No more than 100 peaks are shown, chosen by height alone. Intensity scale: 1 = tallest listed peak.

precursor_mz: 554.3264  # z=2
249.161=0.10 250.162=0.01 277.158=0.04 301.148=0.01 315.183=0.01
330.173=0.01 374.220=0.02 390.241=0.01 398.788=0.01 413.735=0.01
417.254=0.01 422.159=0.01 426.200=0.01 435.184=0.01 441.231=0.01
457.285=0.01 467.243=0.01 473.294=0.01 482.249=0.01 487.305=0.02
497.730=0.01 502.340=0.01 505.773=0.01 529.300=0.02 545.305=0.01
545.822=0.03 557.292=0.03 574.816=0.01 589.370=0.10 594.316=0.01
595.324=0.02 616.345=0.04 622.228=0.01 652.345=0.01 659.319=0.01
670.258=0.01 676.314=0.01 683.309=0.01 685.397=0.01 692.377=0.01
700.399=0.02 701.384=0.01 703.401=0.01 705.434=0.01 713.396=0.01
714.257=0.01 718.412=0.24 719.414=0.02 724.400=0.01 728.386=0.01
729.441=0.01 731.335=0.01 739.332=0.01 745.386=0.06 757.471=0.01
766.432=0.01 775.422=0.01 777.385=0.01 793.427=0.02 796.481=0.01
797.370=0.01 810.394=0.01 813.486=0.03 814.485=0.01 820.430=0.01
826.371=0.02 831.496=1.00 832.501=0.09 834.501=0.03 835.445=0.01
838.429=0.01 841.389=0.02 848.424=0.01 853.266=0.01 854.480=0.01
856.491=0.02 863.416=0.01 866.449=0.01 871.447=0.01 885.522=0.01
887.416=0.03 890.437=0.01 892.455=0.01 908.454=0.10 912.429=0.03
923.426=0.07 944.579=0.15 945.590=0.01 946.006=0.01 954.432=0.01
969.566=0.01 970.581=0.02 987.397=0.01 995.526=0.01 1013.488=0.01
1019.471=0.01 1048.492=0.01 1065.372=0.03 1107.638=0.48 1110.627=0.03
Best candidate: YILESLGGKK
Match probability: 0.90
Lower-ranked matches: n/a
Modifications: none | Calculated mass: 1106.6336 Da | Precursor error: +4.2 ppm | Share of listed intensity explained: 67% | Precursor neutral mass: 1106.638 Da
Peaks accounted for:
831.496  y_8
1107.638  prec
718.412  y_7
944.579  y_9
249.161  a_2
589.370  y_6
832.501  y_8 isotope
277.158  b_2
813.486  y_8-H2O
719.414  y_7 isotope
700.399  y_7-H2O
814.485  y_8-H2O isotope
945.590  y_9 isotope
701.384  b_6-H2O
390.241  b_3
502.340  y_5
250.162  a_2 isotope

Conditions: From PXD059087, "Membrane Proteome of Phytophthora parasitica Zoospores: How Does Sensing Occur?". Derived from Phytophthora nicotianae. Sample conditions: material: zoospore flagella membrane fraction; time: zoospore stage; medium: V8 liquid medium, then 2% water agar for 7 days, zoospores released in water; extract: membrane-enriched (Mem-PER), SDS-PAGE gel band in-gel tryptic digest. The proteins had been digested by trypsin. The mass spectrometer used for acquisition was timsTOF Pro.